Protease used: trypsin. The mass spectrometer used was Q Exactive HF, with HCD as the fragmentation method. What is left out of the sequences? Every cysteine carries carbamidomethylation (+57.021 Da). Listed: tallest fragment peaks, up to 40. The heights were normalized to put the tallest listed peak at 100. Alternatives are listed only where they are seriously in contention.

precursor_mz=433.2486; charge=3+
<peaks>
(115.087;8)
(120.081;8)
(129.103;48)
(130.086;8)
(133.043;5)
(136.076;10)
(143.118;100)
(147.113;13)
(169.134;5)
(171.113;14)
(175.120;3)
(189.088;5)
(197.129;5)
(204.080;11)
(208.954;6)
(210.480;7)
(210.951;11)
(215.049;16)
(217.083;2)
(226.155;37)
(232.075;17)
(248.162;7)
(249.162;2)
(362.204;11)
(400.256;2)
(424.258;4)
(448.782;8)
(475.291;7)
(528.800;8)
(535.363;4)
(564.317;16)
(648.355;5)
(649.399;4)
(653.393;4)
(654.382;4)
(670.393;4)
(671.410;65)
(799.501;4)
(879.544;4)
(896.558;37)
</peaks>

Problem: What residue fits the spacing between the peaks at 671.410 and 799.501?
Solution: Subtraction gives 128.091, which matches the residue mass of lysine (K) (128.095).

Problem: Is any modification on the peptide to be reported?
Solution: No, nothing to report.

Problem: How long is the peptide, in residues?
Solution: A total of 12 residues.

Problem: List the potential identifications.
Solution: GLACPKPVINTK
How sure: confident, 99%
Not ruled out: -

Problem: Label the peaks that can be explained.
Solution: 143.118 (a2), 671.410 (y6), 129.103 (y1-H2O), 226.155 (PK internal), 896.558 (y8), 232.075 (AC internal), 564.317 (y10²⁺), 171.113 (b2), 147.113 (y1), 204.080 (AC-CO internal), 362.204 (y3), 130.086 (y1-NH3), 448.782 (y8²⁺), 528.800 (y9²⁺), 475.291 (y4), 248.162 (y2), 197.129 (PV internal), 133.043 (immonium C(cam)), 169.134 (PV-CO internal), 799.501 (y7), 653.393 (y6-H2O), 535.363 (PKPVI internal), 424.258 (PVIN internal), 654.382 (y6-NH3), 400.256 (y7²⁺)

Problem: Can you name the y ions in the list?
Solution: y1, y2, y3, y4, y6, y7, y8, y9 and y10.

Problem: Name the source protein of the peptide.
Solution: Selenium metabolism protein yedf (CD630_36670, Q181S1), residues 9 to 20.

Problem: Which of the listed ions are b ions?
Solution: b2.

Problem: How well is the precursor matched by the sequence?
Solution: Using the theoretical m/z of 433.2481, one obtains an error of +1.2 ppm.